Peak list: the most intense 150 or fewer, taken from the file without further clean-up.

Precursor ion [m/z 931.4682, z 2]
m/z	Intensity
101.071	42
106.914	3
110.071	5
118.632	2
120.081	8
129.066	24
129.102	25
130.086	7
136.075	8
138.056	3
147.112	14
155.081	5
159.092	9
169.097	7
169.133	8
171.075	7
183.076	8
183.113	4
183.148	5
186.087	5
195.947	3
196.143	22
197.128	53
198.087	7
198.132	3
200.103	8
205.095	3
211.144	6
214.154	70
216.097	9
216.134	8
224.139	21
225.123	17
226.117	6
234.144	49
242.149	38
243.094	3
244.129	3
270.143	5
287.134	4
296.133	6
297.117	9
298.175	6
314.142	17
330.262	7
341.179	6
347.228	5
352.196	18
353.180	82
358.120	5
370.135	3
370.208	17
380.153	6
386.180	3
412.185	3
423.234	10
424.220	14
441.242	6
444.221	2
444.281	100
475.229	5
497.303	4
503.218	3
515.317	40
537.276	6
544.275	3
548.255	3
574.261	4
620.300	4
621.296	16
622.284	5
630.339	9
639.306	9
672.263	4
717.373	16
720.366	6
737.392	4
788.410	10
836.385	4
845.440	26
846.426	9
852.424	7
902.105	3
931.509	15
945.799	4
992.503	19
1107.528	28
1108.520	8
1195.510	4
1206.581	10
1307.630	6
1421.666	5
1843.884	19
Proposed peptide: QIQANTVDFGASDAPLSK
Conf.: very high
Competing matches: none in contention
PTMs: none; Elemental formula: C80H128N22O29; Monoisotopic mass: 1860.9218 Da; Explained intensity: 72%; Bond coverage: 16 of 17; Measured neutral mass: 1860.922 Da; Order not shown by the fragments: Q1-I2
Ion assignments: a1 = 101.071, imm. F = 120.081, int(GA) = 129.066, y1-18 = 129.102, y1-17 = 130.086, y1 = 147.112, int(AP) = 169.097, int(PL-28) = 183.148, int(AN) = 186.087, int(NT-18) = 198.087, int(QA) = 200.103, int(FG) = 205.095, int(PL) = 211.144, a2 = 214.154, int(NT) = 216.097, y2-18 = 216.134, b2-18 = 224.139, b2-17 = 225.123, y2 = 234.144, b2 = 242.149, int(ANT) = 287.134, int(PLS) = 298.175, int(QAN) = 314.142, y3 = 347.228, b3-18 = 352.196, b3-17 = 353.180, b3 = 370.208, b4-18 = 423.234, b4-17 = 424.220, b4 = 441.242, y4 = 444.281, y5-18 = 497.303, y5 = 515.317, b5-18 = 537.276, y6 = 630.339, b6-17 = 639.306, y7 = 717.373, b7-18 = 737.392, y8 = 788.410, y9 = 845.440, b8-18 = 852.424, y10 = 992.503, y11 = 1107.528, y12 = 1206.581, y13 = 1307.630, y14 = 1421.666

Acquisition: The enzyme used for digestion was trypsin. Instrument | Q Exactive. Multiply charged fragments may be listed at their singly charged m/z, since the data were charge-deconvoluted.